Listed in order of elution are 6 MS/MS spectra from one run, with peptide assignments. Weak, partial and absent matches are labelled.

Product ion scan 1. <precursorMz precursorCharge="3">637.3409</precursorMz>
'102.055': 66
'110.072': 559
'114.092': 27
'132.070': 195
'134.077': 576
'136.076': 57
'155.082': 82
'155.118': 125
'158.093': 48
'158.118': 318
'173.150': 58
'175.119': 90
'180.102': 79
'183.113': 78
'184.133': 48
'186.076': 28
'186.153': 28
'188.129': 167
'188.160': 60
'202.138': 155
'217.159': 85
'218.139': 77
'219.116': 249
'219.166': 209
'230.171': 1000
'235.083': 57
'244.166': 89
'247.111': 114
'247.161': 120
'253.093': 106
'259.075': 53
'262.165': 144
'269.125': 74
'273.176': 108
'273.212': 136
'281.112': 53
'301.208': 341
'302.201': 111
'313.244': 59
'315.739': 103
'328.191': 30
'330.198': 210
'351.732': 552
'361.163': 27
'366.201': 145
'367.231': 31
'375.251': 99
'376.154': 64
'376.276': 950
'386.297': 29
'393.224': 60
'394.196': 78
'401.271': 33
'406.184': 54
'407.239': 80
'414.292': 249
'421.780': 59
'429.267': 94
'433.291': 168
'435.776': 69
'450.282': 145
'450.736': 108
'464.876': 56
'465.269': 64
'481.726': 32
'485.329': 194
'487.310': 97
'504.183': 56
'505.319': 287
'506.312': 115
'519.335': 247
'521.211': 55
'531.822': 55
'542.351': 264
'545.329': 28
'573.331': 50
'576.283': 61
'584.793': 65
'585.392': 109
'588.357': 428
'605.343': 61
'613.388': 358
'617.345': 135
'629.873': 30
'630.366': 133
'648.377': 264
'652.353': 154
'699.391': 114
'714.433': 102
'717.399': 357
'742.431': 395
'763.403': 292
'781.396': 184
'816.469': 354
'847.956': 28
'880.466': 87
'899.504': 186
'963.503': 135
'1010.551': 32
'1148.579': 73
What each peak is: 376.276 -> y1 +K(+229.16), 505.319 -> y2 +E, 648.377 -> y3 +E(+14.02), 763.403 -> y4 +D, 450.736 -> y5^2+ +H, 584.793 -> y8^2+ +PGN, 301.208 -> b1 +(+229.16)-A, 414.292 -> b2 +L, 485.329 -> b3 +A, 542.351 -> b4 +G, 613.388 -> b5 +A, 742.431 -> b6 +E, 1010.551 -> b9 +PGN, 487.310 -> y2-H2O, 630.366 -> y3-H2O, 576.283 -> y8-NH3^2+, 273.212 -> a1, 386.297 -> a2, 585.392 -> a5, 714.433 -> a6, 269.125 -> int PGN, 406.184 -> int PGNH, 521.211 -> int PGNHD, 102.055 -> imm(E), 110.072 -> imm(H), 230.171 -> whole tag
Call: (+229.16)-ALAGAEPGNHDE(+14.02)EK(+229.16)
Estimated confidence: fairly confident, 85%
Other candidates: (+229.16)-ALAGAEPGNHDEE(+14.02)K(+229.16) (doubtful, 5%)
Too few site-determining ions to place the modification firmly.
PTMs: a TMT 6/10/11-plex tag on the N-terminus, methylation on E12 and a TMT 6/10/11-plex tag on K14
Error: +3.2 ppm

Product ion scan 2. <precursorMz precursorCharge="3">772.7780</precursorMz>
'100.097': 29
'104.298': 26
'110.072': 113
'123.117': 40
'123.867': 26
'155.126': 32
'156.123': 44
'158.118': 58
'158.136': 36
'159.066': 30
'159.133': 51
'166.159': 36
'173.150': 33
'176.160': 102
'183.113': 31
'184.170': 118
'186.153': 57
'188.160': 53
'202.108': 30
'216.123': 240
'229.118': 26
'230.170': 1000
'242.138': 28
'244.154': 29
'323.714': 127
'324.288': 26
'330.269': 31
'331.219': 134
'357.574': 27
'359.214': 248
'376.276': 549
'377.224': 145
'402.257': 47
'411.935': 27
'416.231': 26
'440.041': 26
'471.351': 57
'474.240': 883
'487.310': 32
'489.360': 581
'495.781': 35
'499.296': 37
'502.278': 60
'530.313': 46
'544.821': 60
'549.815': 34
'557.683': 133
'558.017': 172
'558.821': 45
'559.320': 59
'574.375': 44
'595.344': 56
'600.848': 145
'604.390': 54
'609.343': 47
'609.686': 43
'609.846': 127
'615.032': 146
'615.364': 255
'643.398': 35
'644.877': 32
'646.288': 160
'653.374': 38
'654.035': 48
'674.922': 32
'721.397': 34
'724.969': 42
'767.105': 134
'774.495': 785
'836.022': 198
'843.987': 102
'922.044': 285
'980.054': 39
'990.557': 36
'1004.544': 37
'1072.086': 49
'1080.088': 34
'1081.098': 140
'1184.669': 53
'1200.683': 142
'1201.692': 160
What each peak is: 376.276 -> y1 +K(+229.16), 323.714 -> y3^2+ +NR, 990.557 -> y6 +TNE, 495.781 -> y6^2+, 1200.683 -> y8 +PI, 600.848 -> y8^2+, 836.022 -> y10^2+ +K(+229.16)I, 922.044 -> y12^2+ +GD, 615.032 -> y12^3+, 653.374 -> y13^3+ +N(+0.98), 359.214 -> b1 +(+229.16)-E, 474.240 -> b2 +N(+0.98), 646.288 -> b4 +GD, 502.278 -> b5^2+ +K(+229.16), 558.821 -> b6^2+ +I, 549.815 -> b6-H2O^2+, 331.219 -> a1, 767.105 -> precursor-NH3^3+, 530.313 -> int GDK(+229.16), 643.398 -> int GDK(+229.16)I, 230.170 -> whole tag, 559.320 -> b6^2+ iso1, 615.364 -> y12^3+ iso1, 1201.692 -> y8 iso1
Call: (+229.16)-EN(+0.98)GDK(+229.16)IPITNENRK(+229.16)
Estimated confidence: confident, 99%
PTMs: a TMT 6/10/11-plex tag on the N-terminus, deamidation on N2, a TMT 6/10/11-plex tag on K5 and a TMT 6/10/11-plex tag on K14
Error: +2.9 ppm

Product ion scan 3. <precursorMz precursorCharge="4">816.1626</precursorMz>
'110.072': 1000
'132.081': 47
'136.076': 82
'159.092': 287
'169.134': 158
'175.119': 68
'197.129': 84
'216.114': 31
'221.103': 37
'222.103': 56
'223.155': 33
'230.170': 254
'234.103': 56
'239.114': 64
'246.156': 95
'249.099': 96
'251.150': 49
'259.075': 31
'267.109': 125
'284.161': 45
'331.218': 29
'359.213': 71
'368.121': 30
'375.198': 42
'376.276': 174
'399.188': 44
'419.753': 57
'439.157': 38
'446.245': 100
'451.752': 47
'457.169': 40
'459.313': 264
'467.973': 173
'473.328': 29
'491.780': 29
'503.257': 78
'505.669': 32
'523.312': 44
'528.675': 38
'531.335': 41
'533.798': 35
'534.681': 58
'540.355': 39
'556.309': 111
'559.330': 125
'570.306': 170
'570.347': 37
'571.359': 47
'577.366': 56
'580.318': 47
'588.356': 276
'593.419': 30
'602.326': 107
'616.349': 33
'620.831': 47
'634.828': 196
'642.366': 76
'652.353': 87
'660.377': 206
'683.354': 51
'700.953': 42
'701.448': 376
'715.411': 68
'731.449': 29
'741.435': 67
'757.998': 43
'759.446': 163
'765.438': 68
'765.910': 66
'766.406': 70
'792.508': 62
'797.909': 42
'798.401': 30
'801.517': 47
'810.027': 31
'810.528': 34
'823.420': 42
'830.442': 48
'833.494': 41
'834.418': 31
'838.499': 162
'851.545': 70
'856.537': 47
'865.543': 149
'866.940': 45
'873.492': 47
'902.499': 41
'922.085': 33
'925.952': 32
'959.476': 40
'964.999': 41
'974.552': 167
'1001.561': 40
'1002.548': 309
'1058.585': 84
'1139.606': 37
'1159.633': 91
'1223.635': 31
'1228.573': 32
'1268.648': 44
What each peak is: 376.276 -> y1 +K(+229.16), 523.312 -> y2 +M(+15.99), 652.353 -> y3 +E, 765.438 -> y4 +L, 902.499 -> y5 +H, 451.752 -> y5^2+, 1223.635 -> y8 +TGY, 797.909 -> y13^2+, 359.213 -> b1 +(+229.16)-E, 446.245 -> b2 +S, 559.330 -> b3 +I, 660.377 -> b4 +T, 759.446 -> b5 +V, 1002.548 -> b7 +GW, 1139.606 -> b8 +H, 570.306 -> b8^2+, 1268.648 -> b9 +E, 634.828 -> b9^2+, 683.354 -> b10^2+ +P, 459.313 -> y2-CH4SO, 588.356 -> y3-CH4SO, 838.499 -> y5-CH4SO, 419.753 -> y5-CH4SO^2+, 1001.561 -> y6-CH4SO, 1058.585 -> y7-CH4SO, 1159.633 -> y8-CH4SO, 765.910 -> y13-CH4SO^2+, 642.366 -> b4-H2O, 741.435 -> b5-H2O, 331.218 -> a1, 531.335 -> a3, 731.449 -> a5, 974.552 -> a7, 169.134 -> int PV-CO, 197.129 -> int PV, 223.155 -> int HL-CO, 239.114 -> int HE-CO, 249.099 -> int HE-H2O, 251.150 -> int HL, 267.109 -> int HE, 284.161 -> int PVS, 399.188 -> int PVSN(+0.98), 110.072 -> imm(H), 136.076 -> imm(Y), 159.092 -> imm(W), 230.170 -> whole tag, 766.406 -> y13-CH4SO^2+ iso1
Call: (+229.16)-ESITVGWHEPVSN(+0.98)GGSAVTGYHLEM(+15.99)K(+229.16) isolated at M+1
Estimated confidence: fairly confident, 90%
PTMs: a TMT 6/10/11-plex tag on the N-terminus, deamidation on N13, oxidation on M25 and a TMT 6/10/11-plex tag on K26

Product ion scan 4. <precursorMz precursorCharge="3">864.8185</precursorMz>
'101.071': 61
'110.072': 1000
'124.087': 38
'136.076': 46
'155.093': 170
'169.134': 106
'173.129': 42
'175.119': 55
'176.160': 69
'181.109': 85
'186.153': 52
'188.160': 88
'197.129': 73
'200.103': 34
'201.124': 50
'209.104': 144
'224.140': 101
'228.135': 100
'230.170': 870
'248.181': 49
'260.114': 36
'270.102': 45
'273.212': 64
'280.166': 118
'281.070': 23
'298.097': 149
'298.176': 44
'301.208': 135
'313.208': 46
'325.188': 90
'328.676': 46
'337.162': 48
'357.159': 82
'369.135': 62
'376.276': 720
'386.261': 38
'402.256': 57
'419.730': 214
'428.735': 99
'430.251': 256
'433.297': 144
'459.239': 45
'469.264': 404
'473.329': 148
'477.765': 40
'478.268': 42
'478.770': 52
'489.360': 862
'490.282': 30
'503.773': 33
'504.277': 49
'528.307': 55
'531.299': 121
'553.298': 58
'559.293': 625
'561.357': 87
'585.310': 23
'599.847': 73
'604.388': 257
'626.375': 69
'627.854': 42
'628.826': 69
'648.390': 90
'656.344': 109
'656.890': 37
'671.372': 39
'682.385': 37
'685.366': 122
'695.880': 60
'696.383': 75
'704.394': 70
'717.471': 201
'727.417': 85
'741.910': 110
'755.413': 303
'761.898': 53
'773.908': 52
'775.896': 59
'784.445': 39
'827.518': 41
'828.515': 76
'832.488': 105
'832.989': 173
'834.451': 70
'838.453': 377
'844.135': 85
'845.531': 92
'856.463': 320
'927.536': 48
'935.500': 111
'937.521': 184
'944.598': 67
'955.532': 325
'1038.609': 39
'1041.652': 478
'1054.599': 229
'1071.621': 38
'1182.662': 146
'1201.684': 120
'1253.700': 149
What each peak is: 376.276 -> y1 +K(+229.16), 489.360 -> y2 +L, 604.388 -> y3 +D, 717.471 -> y4 +L, 845.531 -> y5 +Q, 944.598 -> y6 +V, 1041.652 -> y7 +P, 1201.684 -> y8 +C(+57.02), 301.208 -> b1 +(+229.16)-A, 430.251 -> b2 +E, 559.293 -> b3 +E, 656.344 -> b4 +P, 755.413 -> b5 +V, 856.463 -> b6 +T, 955.532 -> b7 +V, 1054.599 -> b8 +V, 1182.662 -> b9 +Q, 1253.700 -> b10 +A, 695.880 -> b11^2+ +H, 775.896 -> b12^2+ +C(+57.02), 827.518 -> y5-H2O, 696.383 -> y10-H2O^2+, 838.453 -> b6-H2O, 937.521 -> b7-H2O, 273.212 -> a1, 402.256 -> a2, 531.299 -> a3, 727.417 -> a5, 927.536 -> a7, 169.134 -> int PV-CO, 173.129 -> int VT-CO, 181.109 -> int AH-CO, 197.129 -> int PV, 200.103 -> int QA, 201.124 -> int VT, 209.104 -> int AH, 228.135 -> int VQ, 270.102 -> int HC(+57.02)-CO, 280.166 -> int PVT-H2O, 298.097 -> int HC(+57.02), 298.176 -> int PVT, 325.188 -> int PVQ, 337.162 -> int QAH, 357.159 -> int C(+57.02)PV, 369.135 -> int AHC(+57.02), 553.298 -> int PVQLD, 101.071 -> imm(Q), 110.072 -> imm(H), 230.170 -> whole tag, 828.515 -> y5-H2O iso1
Call: (+229.16)-AEEPVTVVQAHC(+57.02)PVQLDLK(+229.16) isolated at M+1
Estimated confidence: confident, 99%
PTMs: a TMT 6/10/11-plex tag on the N-terminus, carbamidomethylation on C12 and a TMT 6/10/11-plex tag on K19

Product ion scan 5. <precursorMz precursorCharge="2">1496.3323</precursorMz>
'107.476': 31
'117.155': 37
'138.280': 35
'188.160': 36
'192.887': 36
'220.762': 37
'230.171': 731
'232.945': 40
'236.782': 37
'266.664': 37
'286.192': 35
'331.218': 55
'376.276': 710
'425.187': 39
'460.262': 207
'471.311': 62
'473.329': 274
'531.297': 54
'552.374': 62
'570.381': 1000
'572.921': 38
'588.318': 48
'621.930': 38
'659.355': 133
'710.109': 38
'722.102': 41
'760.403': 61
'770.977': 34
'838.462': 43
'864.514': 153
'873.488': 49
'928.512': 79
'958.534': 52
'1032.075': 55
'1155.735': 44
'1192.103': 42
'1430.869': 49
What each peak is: 376.276 -> y1 +K(+229.16), 473.329 -> y2 +P, 570.381 -> y3 +P, 928.512 -> y6 +PM(+15.99)N, 331.218 -> b1 +(+229.16)-T, 460.262 -> b2 +E, 531.297 -> b3 +A, 588.318 -> b4 +G, 659.355 -> b5 +A, 760.403 -> b6 +T, 873.488 -> b7 +L, 1430.869 -> b10 +TVK(+229.16), 958.534 -> b14^2+, 1032.075 -> b15^2+ +F, 552.374 -> y3-H2O, 864.514 -> y6-CH4SO, 230.171 -> whole tag
Call: (+229.16)-TEAGATLTVK(+229.16)EDQIFPM(+15.99)NPPK(+229.16) isolated at M+1
Estimated confidence: leaning, 80%
Other candidates: (+229.16)-TEAGATLTVK(+229.16)EDQIFP(+15.99)MNPPK(+229.16) isolated at M+1 (doubtful, 15%)
Too few site-determining ions to place the modification firmly.

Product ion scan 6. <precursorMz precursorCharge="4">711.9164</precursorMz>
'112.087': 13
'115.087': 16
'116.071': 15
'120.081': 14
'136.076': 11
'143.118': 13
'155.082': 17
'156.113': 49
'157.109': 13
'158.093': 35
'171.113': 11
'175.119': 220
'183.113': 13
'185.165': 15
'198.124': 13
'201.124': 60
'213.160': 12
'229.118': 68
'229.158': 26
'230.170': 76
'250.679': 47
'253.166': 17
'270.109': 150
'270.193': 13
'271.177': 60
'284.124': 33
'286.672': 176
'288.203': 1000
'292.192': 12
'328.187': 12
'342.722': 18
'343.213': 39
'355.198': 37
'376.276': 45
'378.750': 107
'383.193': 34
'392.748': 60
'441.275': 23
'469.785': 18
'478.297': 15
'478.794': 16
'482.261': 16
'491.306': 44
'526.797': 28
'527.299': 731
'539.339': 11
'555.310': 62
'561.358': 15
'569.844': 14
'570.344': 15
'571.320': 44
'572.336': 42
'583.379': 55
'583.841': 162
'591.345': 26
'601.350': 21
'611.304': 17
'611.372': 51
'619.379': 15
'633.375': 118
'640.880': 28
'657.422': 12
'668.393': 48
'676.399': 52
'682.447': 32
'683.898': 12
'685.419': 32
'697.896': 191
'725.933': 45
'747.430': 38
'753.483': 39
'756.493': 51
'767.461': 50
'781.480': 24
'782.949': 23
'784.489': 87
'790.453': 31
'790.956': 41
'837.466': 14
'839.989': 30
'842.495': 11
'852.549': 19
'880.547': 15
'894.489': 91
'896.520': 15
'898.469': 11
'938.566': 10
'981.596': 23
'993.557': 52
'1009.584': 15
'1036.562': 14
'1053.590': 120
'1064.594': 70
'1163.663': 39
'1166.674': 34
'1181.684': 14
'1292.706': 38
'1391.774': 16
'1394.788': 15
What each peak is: 175.119 -> y1 +R, 288.203 -> y2 +I, 571.320 -> y5 +PAD, 1181.684 -> y9, 591.345 -> y9^2+, 640.880 -> y10^2+ +V, 676.399 -> y11^2+ +A, 725.933 -> y12^2+ +V, 790.453 -> y13^2+ +E, 839.989 -> y14^2+ +V, 229.158 -> b2^2+ +(+229.16)-AR, 572.336 -> b3 +D, 286.672 -> b3^2+, 685.419 -> b4 +I, 343.213 -> b4^2+, 784.489 -> b5 +V, 392.748 -> b5^2+, 441.275 -> b6^2+ +P, 938.566 -> b7 +G, 469.785 -> b7^2+, 1053.590 -> b8 +D, 527.299 -> b8^2+, 1166.674 -> b9 +I, 583.841 -> b9^2+, 633.375 -> b10^2+ +V, 1394.788 -> b11 +E, 697.896 -> b11^2+, 747.430 -> b12^2+ +V, 782.949 -> b13^2+ +A, 157.109 -> y1-H2O, 158.093 -> y1-NH3, 270.193 -> y2-H2O, 271.177 -> y2-NH3, 555.310 -> b3-NH3, 668.393 -> b4-NH3, 767.461 -> b5-NH3, 1036.562 -> b8-NH3, 657.422 -> a4, 756.493 -> a5, 143.118 -> int VA-CO, 155.082 -> int PG, 171.113 -> int VA, 185.165 -> int IV-CO, 201.124 -> int DI-CO, 213.160 -> int IV, 229.118 -> int DI, 270.109 -> int PGD, 284.124 -> int PAD, 328.187 -> int DIV, 383.193 -> int PGDI, 482.261 -> int PGDIV, 611.304 -> int PGDIVE, 611.372 -> int VGD(-18.01)K(+229.16), 112.087 -> imm(R-NH3), 230.170 -> whole tag, 790.956 -> y13^2+ iso1
Call: (+229.16)-ARDIVPGDIVEVAVGD(-18.01)K(+229.16)VPADIR
Estimated confidence: tentative, 45%
Other candidates: (+229.16)-ARDIVPGDIVEVAVGD(-18.01)K(+229.16)VPADLR (tentative, 45%); other (doubtful, 10%)
I/L variants: identical fragment masses.

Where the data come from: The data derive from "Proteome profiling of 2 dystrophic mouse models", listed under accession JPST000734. Material from Mus musculus was analysed. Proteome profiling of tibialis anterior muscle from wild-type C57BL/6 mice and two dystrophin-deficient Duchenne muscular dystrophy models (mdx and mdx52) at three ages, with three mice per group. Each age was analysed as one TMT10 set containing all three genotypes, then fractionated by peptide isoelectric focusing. Experimental condition: strain: C57BL/6 background; material: tibialis anterior muscle; health: mixed: healthy and Duchenne muscular dystrophy models; time: 16 weeks of age; multiplexed genotypes: wild type, mdx, mdx52 (3 mice each); fraction: IEF fraction 59. Proteins were digested with trypsin. Instrument used: Q Exactive. Fragmentation used: HCD.